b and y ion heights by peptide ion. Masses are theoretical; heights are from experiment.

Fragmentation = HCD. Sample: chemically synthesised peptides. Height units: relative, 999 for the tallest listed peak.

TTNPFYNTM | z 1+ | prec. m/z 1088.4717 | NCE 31
203.103	178 <b2>
251.106	239 <y2>
317.146	781 <b3>
365.149	125 <y3>
414.198	687 <b4>
528.212	384 <y4>
561.267	822 <b5>
724.330	777 <b6>
772.333	999 <y6>
838.373	205 <b7>
886.376	185 <y7>
939.421	280 <b8>

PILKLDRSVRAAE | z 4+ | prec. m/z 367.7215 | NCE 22
148.060	110 <y1>
211.144	183 <b2>
219.098	11 <y2>
226.665	53 <b4²⁺>
279.517	15 <b7³⁺>
283.207	42 <b5²⁺>
308.527	5 <b8³⁺>
324.228	83 <b3>
339.521	95 <y9³⁺>
340.721	10 <b6²⁺>
382.219	37 <y10³⁺>
393.584	34 <b10³⁺>
394.722	84 <y7²⁺>
417.263	49 <b11³⁺>
419.914	556 <y11³⁺>
440.942	420 <b12³⁺>
446.236	14 <y4>
452.236	406 <y8²⁺>
452.323	29 <b4>
457.609	999 <y12³⁺>
508.778	500 <y9²⁺>
545.304	4 <y5>
572.825	365 <y10²⁺>
629.367	153 <y11²⁺>
632.336	9 <y6>

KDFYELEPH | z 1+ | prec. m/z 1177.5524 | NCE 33
156.077	410 <y1>
244.129	264 <b2>
253.130	999 <y2>
382.172	72 <y3>
391.198	183 <b3>
495.256	105 <y4>
554.261	159 <b4>
624.299	71 <y5>
683.304	341 <b5>
787.362	34 <y6>
796.388	364 <b6>
925.430	659 <b7>
934.430	70 <y7>
1022.483	50 <b8>

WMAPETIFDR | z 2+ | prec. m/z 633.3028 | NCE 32
175.119	154 <y1>
318.127	338 <b2>
389.164	125 <b3>
437.214	73 <y3>
439.224	249 <y7²⁺>
474.743	53 <y8²⁺>
550.298	58 <y4>
651.346	169 <y5>
780.389	110 <y6>
877.441	999 <y7>
948.479	795 <y8>
1079.519	198 <y9>

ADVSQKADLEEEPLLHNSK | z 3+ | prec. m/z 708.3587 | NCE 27
147.113	43 <y1>
187.071	99 <b2>
234.145	53 <y2>
243.127	31 <y4²⁺>
286.140	95 <b3>
348.188	120 <y3>
404.737	723 <y7²⁺>
408.198	36 <b8²⁺>
464.740	31 <b9²⁺>
469.259	42 <y8²⁺>
485.247	291 <y4>
501.230	52 <b5>
529.262	59 <b10²⁺>
533.780	37 <y9²⁺>
593.783	100 <b11²⁺>
598.331	213 <y5>
629.325	29 <b6>
654.843	62 <y11²⁺>
658.304	48 <b12²⁺>
706.831	30 <b13²⁺>
711.415	141 <y6>
747.875	51 <y13²⁺>
763.373	33 <b14²⁺>
808.468	999 <y7>
811.923	112 <y14²⁺>
815.389	250 <b8>
875.952	34 <y15²⁺>
888.444	62 <b16²⁺>
919.468	325 <y16²⁺>
928.473	179 <b9>
937.510	140 <y8>
945.466	32 <b17²⁺>
969.002	49 <y17²⁺>
1057.516	189 <b10>
1066.553	167 <y9>
1186.559	134 <b11>
1195.595	62 <y10>
1315.601	155 <b12>

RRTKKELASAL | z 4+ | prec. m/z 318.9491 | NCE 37
132.102	999 <y1>
157.108	72 <b2²⁺>
203.139	68 <y2>
271.680	103 <b4²⁺>
304.863	51 <b7³⁺>
313.210	158 <b2>
335.727	151 <b5²⁺>
400.248	270 <b6²⁺>
414.257	252 <b3>
430.266	75 <y8²⁺>
456.791	426 <b7²⁺>
492.309	512 <b8²⁺>
535.825	122 <b9²⁺>
542.352	182 <b4>
799.490	67 <b6>

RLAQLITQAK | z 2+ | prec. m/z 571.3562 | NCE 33
147.113	533 <y1>
218.150	639 <y2>
270.192	25 <b2>
291.690	134 <b5²⁺>
341.230	58 <b3>
346.208	131 <y3>
348.232	130 <b6²⁺>
398.756	347 <b7²⁺>
447.256	432 <y4>
462.785	33 <b8²⁺>
469.288	322 <b4>
498.303	80 <b9²⁺>
560.340	88 <y5>
582.372	999 <b5>
673.424	52 <y6>
695.456	928 <b6>
796.504	589 <b7>
801.483	19 <y7>
872.520	47 <y8>
924.562	747 <b8>
985.604	37 <y9>
995.600	474 <b9>

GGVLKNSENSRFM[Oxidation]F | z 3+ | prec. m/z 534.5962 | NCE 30
115.050	144 <b2>
166.086	708 <y1>
214.119	646 <b3>
313.122	87 <y2>
327.203	133 <b4>
328.690	79 <b7²⁺>
569.341	94 <b6>
571.799	411 <b11²⁺>
616.291	172 <y4>
638.293	609 <y10²⁺>
645.333	272 <b12²⁺>
656.373	296 <b7>
694.835	924 <y11²⁺>
703.323	365 <y5>
718.851	469 <b13²⁺>
744.369	122 <y12²⁺>
785.415	212 <b8>
817.366	999 <y6>
1147.484	183 <y9>

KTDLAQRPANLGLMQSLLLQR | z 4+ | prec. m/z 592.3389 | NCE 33
173.092	17 <b3²⁺>
175.119	345 <y1>
208.634	9 <y3²⁺>
230.150	21 <b2>
265.176	36 <y4²⁺>
303.178	209 <y2>
304.175	19 <b8³⁺>
321.719	15 <y5²⁺>
329.182	12 <b6²⁺>
345.177	39 <b3>
365.235	9 <y6²⁺>
403.563	8 <b11³⁺>
407.233	19 <b7²⁺>
416.262	545 <y3>
422.570	21 <b12³⁺>
429.264	12 <y7²⁺>
458.261	36 <b4>
491.277	13 <b9²⁺>
494.784	8 <y8²⁺>
503.945	8 <b14³⁺>
529.346	727 <y4>
548.299	256 <b10²⁺>
575.642	37 <b16³⁺>
604.841	57 <b11²⁺>
633.352	806 <b12²⁺>
642.430	247 <y5>
657.357	18 <b6>
689.894	999 <b13²⁺>
729.462	530 <y6>
755.414	257 <b14²⁺>
813.458	34 <b7>
819.443	77 <b15²⁺>
857.520	192 <y7>
862.959	88 <b16²⁺>
910.510	17 <b8>
919.501	26 <b17²⁺>
988.561	40 <y8>
1265.696	11 <b12>